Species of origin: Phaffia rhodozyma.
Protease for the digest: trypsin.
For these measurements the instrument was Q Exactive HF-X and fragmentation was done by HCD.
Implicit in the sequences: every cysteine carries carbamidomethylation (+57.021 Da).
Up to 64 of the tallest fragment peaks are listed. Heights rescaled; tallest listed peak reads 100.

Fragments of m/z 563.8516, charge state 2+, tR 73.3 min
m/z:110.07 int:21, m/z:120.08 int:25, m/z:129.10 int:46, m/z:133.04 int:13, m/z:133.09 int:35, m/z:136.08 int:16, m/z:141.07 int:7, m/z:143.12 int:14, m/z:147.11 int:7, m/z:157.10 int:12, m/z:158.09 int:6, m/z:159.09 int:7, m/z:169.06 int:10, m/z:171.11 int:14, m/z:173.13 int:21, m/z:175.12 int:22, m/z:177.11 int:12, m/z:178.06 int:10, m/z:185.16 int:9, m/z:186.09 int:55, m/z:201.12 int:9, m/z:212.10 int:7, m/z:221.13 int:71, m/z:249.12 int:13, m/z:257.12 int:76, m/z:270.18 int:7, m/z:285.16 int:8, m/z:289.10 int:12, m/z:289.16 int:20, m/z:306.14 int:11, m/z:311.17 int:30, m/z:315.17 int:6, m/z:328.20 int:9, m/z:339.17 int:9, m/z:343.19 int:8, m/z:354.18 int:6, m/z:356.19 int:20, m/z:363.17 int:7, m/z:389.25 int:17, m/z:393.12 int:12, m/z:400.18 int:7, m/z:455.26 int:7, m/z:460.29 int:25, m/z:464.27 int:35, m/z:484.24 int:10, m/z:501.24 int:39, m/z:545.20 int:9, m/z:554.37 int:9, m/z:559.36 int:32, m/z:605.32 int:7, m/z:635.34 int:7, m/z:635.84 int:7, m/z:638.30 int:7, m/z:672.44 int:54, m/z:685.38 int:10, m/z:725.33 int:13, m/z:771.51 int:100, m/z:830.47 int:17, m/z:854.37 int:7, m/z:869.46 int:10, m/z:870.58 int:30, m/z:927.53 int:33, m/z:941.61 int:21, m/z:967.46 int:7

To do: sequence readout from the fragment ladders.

For the precursor at m/z 563.8516 in charge state 2+, the neutral mass is 1125.689 Da.

The y series is read from the C-terminus and starts from water plus a proton (19.018):
y1 175.12: +156.10 = R
y3 389.25: +214.13 = perhaps L/I + T (order unknown)
y4 460.29: +71.04 = A
y5 559.36: +99.07 = V
y6 672.44: +113.08 = L/I
y7 771.51: +99.07 = V
y8 870.58: +99.07 = V
y9 941.61: +71.03 = A
The whole peptide (MH+) lies 185.09 above the last y ion, matching perhaps A + N, or G + Q (order unknown)

b ladder, starting at 1.007 for a proton, read from the N-terminus:
b2 186.09: +185.08 = perhaps A + N, or G + Q (order unknown)
b3 257.12: +71.03 = A
b4 356.19: +99.07 = V
b5 455.26: +99.07 = V

The steps fix <gap 185.08>AVVLVA<gap 214.13>R, where a mass stands for residues that they leave open. Each L may be isoleucine.

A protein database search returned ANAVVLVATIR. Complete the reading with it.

The gap of 185.08 is AN, calculated 185.080.
The gap of 214.13 is TI, calculated 214.132.
Calculated mass 1125.687 Da; observed 1125.689 Da.

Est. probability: 0.99
Fragment assignments: a2 (158.09), b2-NH3 (169.06), y1 (175.12), b2 (186.09), b3 (257.12), internal-AVV (270.18), internal-NAV (285.16), a4 (328.20), b4-NH3 (339.17), b4 (356.19), y3 (389.25), b5 (455.26), y4 (460.29), y5 (559.36), y6 (672.44), y7 (771.51), y8 (870.58), y9 (941.61)